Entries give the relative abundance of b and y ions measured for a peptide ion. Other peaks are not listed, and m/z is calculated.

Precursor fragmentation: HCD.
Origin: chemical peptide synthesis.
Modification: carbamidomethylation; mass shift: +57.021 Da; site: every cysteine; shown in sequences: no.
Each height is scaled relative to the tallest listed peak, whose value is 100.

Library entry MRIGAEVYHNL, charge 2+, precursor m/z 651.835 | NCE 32
pico m/z 132.102, int. 4 = y1
pico m/z 246.145, int. 10 = y2
pico m/z 383.204, int. 19 = y3
pico m/z 529.266, int. 29 = b9^2+
pico m/z 586.287, int. 38 = b10^2+
pico m/z 658.334, int. 20 = b6
pico m/z 757.403, int. 35 = b7
pico m/z 920.466, int. 100 = b8
pico m/z 1057.525, int. 17 = b9

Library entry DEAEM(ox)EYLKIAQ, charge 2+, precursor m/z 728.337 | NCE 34
pico m/z 147.076, int. 78 = y1
pico m/z 218.114, int. 59 = y2
pico m/z 245.077, int. 100 = b2
pico m/z 316.114, int. 36 = b3
pico m/z 331.198, int. 8 = y3
pico m/z 445.157, int. 17 = b4
pico m/z 459.293, int. 43 = y4
pico m/z 506.263, int. 3 = y8^2+
pico m/z 572.377, int. 21 = y5
pico m/z 592.192, int. 8 = b5
pico m/z 721.234, int. 11 = b6
pico m/z 735.440, int. 16 = y6
pico m/z 864.483, int. 12 = y7
pico m/z 884.298, int. 13 = b7
pico m/z 997.382, int. 10 = b8
pico m/z 1011.518, int. 10 = y8
pico m/z 1125.477, int. 1 = b9
pico m/z 1140.561, int. 3 = y9
pico m/z 1211.598, int. 2 = y10
pico m/z 1238.561, int. 4 = b10
pico m/z 1309.598, int. 2 = b11

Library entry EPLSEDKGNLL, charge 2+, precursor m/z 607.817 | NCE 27
pico m/z 132.102, int. 46 = y1
pico m/z 227.103, int. 7 = b2
pico m/z 245.186, int. 33 = y2
pico m/z 340.187, int. 3 = b3
pico m/z 359.229, int. 1 = y3
pico m/z 416.250, int. 1 = y4
pico m/z 427.219, int. 3 = b4
pico m/z 438.227, int. 3 = y8^2+
pico m/z 494.769, int. 12 = y9^2+
pico m/z 542.269, int. 5 = b10^2+
pico m/z 543.295, int. 27 = y10^2+
pico m/z 544.345, int. 8 = y5
pico m/z 659.372, int. 49 = y6
pico m/z 671.288, int. 1 = b6
pico m/z 788.415, int. 47 = y7
pico m/z 856.405, int. 1 = b8
pico m/z 875.447, int. 100 = y8
pico m/z 970.448, int. 6 = b9
pico m/z 988.531, int. 36 = y9
pico m/z 1083.532, int. 4 = b10

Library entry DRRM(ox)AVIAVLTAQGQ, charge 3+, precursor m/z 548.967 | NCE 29
pico m/z 147.076, int. 42 = y1
pico m/z 204.098, int. 52 = y2
pico m/z 332.156, int. 6 = y3
pico m/z 403.194, int. 1 = y4
pico m/z 428.236, int. 1 = b3
pico m/z 429.734, int. 2 = b7^2+
pico m/z 465.253, int. 6 = b8^2+
pico m/z 504.241, int. 1 = y5
pico m/z 514.787, int. 28 = b9^2+
pico m/z 571.329, int. 39 = b10^2+
pico m/z 621.853, int. 59 = b11^2+
pico m/z 657.372, int. 64 = b12^2+
pico m/z 721.401, int. 100 = b13^2+
pico m/z 749.912, int. 40 = b14^2+
pico m/z 1313.736, int. 1 = b12

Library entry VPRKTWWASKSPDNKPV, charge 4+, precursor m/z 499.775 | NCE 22
pico m/z 118.086, int. 7 = y1
pico m/z 197.128, int. 3 = b2
pico m/z 215.139, int. 48 = y2
pico m/z 291.690, int. 5 = b5^2+
pico m/z 335.182, int. 100 = y6^2+
pico m/z 378.698, int. 47 = y7^2+
pico m/z 384.729, int. 32 = b6^2+
pico m/z 410.216, int. 8 = y11^3+
pico m/z 443.247, int. 36 = b11^3+
pico m/z 457.277, int. 20 = y4
pico m/z 472.242, int. 9 = y12^3+
pico m/z 475.598, int. 9 = b12^3+
pico m/z 477.769, int. 27 = b7^2+
pico m/z 481.325, int. 9 = b4
pico m/z 486.261, int. 15 = y9^2+
pico m/z 505.925, int. 6 = y13^3+
pico m/z 513.288, int. 13 = b8^2+
pico m/z 513.940, int. 46 = b13^3+
pico m/z 521.780, int. 57 = y10^2+
pico m/z 556.804, int. 12 = b9^2+
pico m/z 572.304, int. 8 = y5
pico m/z 594.653, int. 54 = b15^3+
pico m/z 614.820, int. 37 = y11^2+
pico m/z 620.851, int. 68 = b10^2+
pico m/z 633.008, int. 81 = y16^3+
pico m/z 664.367, int. 43 = b11^2+
pico m/z 669.357, int. 24 = y6
pico m/z 756.389, int. 7 = y7

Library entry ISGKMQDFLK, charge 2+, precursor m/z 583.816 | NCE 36
pico m/z 147.113, int. 93 = y1
pico m/z 201.123, int. 45 = b2
pico m/z 258.145, int. 13 = b3
pico m/z 260.197, int. 27 = y2
pico m/z 407.265, int. 28 = y3
pico m/z 455.247, int. 26 = y7^2+
pico m/z 483.758, int. 31 = y8^2+
pico m/z 517.280, int. 5 = b5
pico m/z 522.292, int. 21 = y4
pico m/z 527.273, int. 74 = y9^2+
pico m/z 650.351, int. 34 = y5
pico m/z 760.366, int. 25 = b7
pico m/z 781.391, int. 100 = y6
pico m/z 907.434, int. 32 = b8
pico m/z 909.486, int. 8 = y7
pico m/z 966.508, int. 38 = y8
pico m/z 1053.540, int. 53 = y9

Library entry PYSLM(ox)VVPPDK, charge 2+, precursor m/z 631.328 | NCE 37
pico m/z 147.113, int. 6 = y1
pico m/z 261.123, int. 15 = b2
pico m/z 262.140, int. 6 = y2
pico m/z 348.155, int. 22 = b3
pico m/z 359.193, int. 25 = y3
pico m/z 401.212, int. 1 = y7^2+
pico m/z 456.245, int. 100 = y4
pico m/z 461.239, int. 4 = b4
pico m/z 501.270, int. 1 = y9^2+
pico m/z 555.314, int. 5 = y5
pico m/z 608.275, int. 10 = b5
pico m/z 654.382, int. 2 = y6
pico m/z 707.343, int. 9 = b6
pico m/z 801.417, int. 2 = y7
pico m/z 806.412, int. 2 = b7
pico m/z 1001.534, int. 2 = y9
pico m/z 1164.597, int. 1 = y10

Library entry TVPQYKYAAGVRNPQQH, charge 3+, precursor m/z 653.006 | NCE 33
pico m/z 156.077, int. 100 = y1
pico m/z 201.123, int. 26 = b2
pico m/z 284.135, int. 9 = y2
pico m/z 468.244, int. 3 = y8^2+
pico m/z 503.762, int. 4 = y9^2+
pico m/z 509.247, int. 12 = y4
pico m/z 539.281, int. 8 = y10^2+
pico m/z 620.813, int. 27 = y11^2+
pico m/z 623.290, int. 5 = y5
pico m/z 684.860, int. 24 = y12^2+
pico m/z 766.392, int. 63 = y13^2+
pico m/z 779.391, int. 10 = y6
pico m/z 830.421, int. 14 = y14^2+
pico m/z 878.459, int. 4 = y7
pico m/z 878.948, int. 79 = y15^2+
pico m/z 901.471, int. 2 = b16^2+
pico m/z 935.481, int. 14 = y8
pico m/z 1006.518, int. 15 = y9
pico m/z 1077.555, int. 20 = y10
pico m/z 1240.618, int. 21 = y11
pico m/z 1368.713, int. 5 = y12
pico m/z 1531.776, int. 4 = y13

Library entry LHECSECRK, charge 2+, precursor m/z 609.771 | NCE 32
pico m/z 147.113, int. 16 = y1
pico m/z 251.150, int. 77 = b2
pico m/z 380.193, int. 21 = b3
pico m/z 463.245, int. 12 = y3
pico m/z 484.700, int. 7 = y7^2+
pico m/z 553.229, int. 87 = y8^2+
pico m/z 679.319, int. 12 = y5
pico m/z 839.350, int. 40 = y6
pico m/z 968.392, int. 100 = y7